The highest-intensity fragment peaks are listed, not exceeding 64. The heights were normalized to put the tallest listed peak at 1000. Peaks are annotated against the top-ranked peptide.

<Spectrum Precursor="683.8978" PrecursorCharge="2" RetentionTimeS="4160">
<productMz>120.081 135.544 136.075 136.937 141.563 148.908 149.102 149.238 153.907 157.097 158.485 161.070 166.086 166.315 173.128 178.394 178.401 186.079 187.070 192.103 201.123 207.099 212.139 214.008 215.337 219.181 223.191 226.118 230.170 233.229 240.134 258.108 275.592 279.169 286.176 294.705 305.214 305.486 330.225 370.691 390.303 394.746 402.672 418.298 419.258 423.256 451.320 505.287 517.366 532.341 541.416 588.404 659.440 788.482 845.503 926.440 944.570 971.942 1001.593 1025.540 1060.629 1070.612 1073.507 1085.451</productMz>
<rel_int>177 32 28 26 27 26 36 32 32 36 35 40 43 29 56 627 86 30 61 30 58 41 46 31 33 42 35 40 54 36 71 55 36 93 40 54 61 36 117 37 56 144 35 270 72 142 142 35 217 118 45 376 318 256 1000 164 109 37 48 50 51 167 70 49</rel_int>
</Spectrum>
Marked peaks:
immonium F: 120.081
int. GV: 157.097
y1: 166.086
int. SL-CO: 173.128
int. EG: 187.070
int. SL: 201.123
int. AEG: 258.108
y2: 279.169
cleaved tag: 305.214
a1: 390.303
b1: 418.298
b2: 517.366
b3: 588.404
b4: 659.440
b5: 788.482
b6: 845.503
b7: 944.570
b8: 1001.593
b9-H2O: 1070.612
Peptide call: [TMTpro]-IVAAEGVGSLF
Estimated probability: 0.99
PTMs: a TMTpro tag on the N-terminus | Monoisotopic mass: 1365.7829 Da | Error: -1.3 ppm | Matched intensity: 53% | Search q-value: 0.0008 | Organism: Saccharomyces cerevisiae | Cleavage: one end was not made by the enzyme

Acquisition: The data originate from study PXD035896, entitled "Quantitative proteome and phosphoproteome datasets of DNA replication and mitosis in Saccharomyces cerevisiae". Origin (species): Saccharomyces cerevisiae. The study profiles proteome and phosphoproteome changes during S-phase progression and mitotic arrest in budding yeast. Triplicate cultures were synchronized in G1 with alpha factor and released into fresh medium (harvested at 30 and 40 min, early and late S-phase) or into nocodazole (harvested at 90 min, mitotic arrest). Samples were multiplexed with TMT isobaric tags. The enzyme used for digestion was trypsin. Fragmentation type: HCD.